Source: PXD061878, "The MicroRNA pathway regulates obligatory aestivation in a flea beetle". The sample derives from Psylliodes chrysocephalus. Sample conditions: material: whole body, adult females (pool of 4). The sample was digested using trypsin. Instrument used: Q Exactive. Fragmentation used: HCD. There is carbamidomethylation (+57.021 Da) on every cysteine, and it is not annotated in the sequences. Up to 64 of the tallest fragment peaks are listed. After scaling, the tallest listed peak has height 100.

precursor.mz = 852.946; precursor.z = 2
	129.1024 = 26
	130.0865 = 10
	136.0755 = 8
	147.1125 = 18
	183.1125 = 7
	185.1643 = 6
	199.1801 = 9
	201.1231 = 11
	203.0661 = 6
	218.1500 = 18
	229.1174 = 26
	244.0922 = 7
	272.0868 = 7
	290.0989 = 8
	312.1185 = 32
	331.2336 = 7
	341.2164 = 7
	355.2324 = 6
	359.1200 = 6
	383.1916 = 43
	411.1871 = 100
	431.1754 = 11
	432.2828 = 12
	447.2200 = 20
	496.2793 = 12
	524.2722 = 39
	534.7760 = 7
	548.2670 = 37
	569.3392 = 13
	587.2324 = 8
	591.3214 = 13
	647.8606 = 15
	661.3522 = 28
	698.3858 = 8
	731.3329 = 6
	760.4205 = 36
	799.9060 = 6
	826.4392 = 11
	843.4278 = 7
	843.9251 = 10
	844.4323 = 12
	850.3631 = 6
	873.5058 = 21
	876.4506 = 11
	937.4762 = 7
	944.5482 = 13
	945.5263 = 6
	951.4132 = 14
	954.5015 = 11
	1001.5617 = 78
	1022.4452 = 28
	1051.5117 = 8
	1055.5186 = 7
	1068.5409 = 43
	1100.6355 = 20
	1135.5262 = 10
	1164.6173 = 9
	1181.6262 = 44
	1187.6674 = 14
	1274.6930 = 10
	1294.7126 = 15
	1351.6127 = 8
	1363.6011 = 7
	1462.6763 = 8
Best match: [Gln->pyro-Glu]-QAEVILNQQEHTLAK - 0.99
PTMs: cyclisation to pyroglutamate on the N-terminus; Chemical formula: C74H121N21O25; Calculated mass: 1703.8842 Da; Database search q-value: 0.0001; Source protein: Spectrin beta chain (PSYICH_LOCUS1264, A0A9P0CIG6); Species: Psylliodes chrysocephalus; Neutral mass: 1703.877 Da
Explained peaks: y(1) at 147.1125, y(2) at 218.1500, y(3) at 331.2336, y(4) at 432.2828, y(5) at 569.3392, y(6) at 698.3858, y(7) at 826.4392, y(8) at 954.5015, y(9) at 1068.5409, y(9)^2 at 534.7760, y(10) at 1181.6262, y(10)^2 at 591.3214, y(11) at 1294.7126, y(11)^2 at 647.8606, b(3) at 312.1185, b(4) at 411.1871, b(5) at 524.2722, y(1)-H2O at 129.1024, y(1)-NH3 at 130.0865, y(2)-NH3 at 201.1231, y(8)-NH3 at 937.4762, y(9)-NH3 at 1051.5117, a(4) at 383.1916, a(5) at 496.2793, prec-NH3^2 at 844.4323, internal ILN at 341.2164
Further peaks fit a co-eluting peptide: LDSDSSVGAIVITGNEK, 2+, precursor 852.94. Ions: b(2) at 229.1174, b(4) at 431.1754, y(4) at 447.2200, y(5) at 548.2670, y(6) at 661.3522, y(7) at 760.4205, y(8) at 873.5058, y(9) at 944.5482, y(10) at 1001.5617, y(11) at 1100.6355, y(12) at 1187.6674, y(13) at 1274.6930